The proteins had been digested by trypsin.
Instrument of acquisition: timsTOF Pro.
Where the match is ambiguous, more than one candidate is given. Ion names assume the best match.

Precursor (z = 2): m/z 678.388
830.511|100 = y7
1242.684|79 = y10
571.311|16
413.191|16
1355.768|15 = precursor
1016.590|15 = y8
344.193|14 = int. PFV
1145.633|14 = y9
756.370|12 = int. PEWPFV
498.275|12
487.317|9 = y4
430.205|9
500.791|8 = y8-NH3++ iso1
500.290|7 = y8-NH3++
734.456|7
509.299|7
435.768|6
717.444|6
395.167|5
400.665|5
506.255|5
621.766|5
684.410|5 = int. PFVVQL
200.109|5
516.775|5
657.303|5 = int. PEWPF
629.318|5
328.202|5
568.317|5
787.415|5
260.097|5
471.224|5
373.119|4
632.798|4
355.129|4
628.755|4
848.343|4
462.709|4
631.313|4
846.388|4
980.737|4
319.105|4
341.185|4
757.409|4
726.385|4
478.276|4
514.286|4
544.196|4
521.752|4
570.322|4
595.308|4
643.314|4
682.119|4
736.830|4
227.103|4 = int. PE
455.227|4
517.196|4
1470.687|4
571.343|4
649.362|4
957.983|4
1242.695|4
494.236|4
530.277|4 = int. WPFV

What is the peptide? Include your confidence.
IPEWPFVVQLK, probability 99%

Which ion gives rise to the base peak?
Ion: y7. m/z: 830.511. Corresponds to the last 7 residues (PFVVQLK), charge 1+.

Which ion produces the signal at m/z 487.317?
The signal at m/z 487.317 is annotated y4: the last 4 residues (VQLK), charge 1+.

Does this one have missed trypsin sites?
Missed cleavages: none.